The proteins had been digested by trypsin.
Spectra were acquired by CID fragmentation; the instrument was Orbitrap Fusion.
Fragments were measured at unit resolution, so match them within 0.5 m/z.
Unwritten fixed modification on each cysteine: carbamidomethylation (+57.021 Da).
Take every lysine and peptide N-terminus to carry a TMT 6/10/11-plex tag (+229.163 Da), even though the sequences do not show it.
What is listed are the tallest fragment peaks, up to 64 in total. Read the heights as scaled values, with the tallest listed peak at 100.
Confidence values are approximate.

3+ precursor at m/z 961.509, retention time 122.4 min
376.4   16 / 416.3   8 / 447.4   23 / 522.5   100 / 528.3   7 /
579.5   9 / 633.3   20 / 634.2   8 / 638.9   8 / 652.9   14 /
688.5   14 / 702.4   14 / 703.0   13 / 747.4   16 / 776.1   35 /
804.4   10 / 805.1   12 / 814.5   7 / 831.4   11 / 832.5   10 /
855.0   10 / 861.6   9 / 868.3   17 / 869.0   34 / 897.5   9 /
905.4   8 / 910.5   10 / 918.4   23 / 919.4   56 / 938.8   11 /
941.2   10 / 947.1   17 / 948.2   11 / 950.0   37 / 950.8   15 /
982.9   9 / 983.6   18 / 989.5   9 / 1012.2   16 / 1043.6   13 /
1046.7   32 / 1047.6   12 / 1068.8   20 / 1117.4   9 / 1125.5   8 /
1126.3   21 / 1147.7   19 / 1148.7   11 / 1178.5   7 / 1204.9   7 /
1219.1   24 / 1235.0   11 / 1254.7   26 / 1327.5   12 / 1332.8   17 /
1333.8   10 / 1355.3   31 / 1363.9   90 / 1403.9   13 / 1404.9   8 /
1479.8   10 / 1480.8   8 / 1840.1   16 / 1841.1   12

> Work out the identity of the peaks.
376.4 y1 +K | 447.4 y2 +A | 633.3 y3 +W | 747.4 y4 +N | 861.6 y5 +N | 989.5 y7 +AG | 1046.7 y8 +G | 1147.7 y9 +T | 1332.8 y11 +GQ | 1479.8 y12 +F | 1840.1 y15 +NFV | 1178.5 y19^2+ | 1235.0 y20^2+ +I | 528.3 b3 +GQI | 831.4 b5 +FR | 416.3 b5^2+ | 1043.6 b7 +PD | 522.5 b7^2+ | 579.5 b8^2+ +N | 652.9 b9^2+ +F | 1403.9 b10 +V | 702.4 b10^2+ | 776.1 b11^2+ +F | 804.4 b12^2+ +G | 869.0 b13^2+ +Q | 919.4 b14^2+ +T | 982.9 b16^2+ +GA | 1068.8 b18^2+ +GN | 1125.5 b19^2+ +N | 1219.1 b20^2+ +W | 814.5 b5-17 | 634.2 y3 iso1 | 1047.6 y8 iso1 | 1148.7 y9 iso1 | 1333.8 y11 iso1 | 1404.9 b10 iso1 | 1480.8 y12 iso1 | 1841.1 y15 iso1

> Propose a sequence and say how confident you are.
GQIFRPDNFVFGQTGAGNNWAK
Assignment confidence: secure, 99%

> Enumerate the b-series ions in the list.
b3, b5, b7, b8, b9, b10, b11, b12, b13, b14, b16, b18, b19 and b20.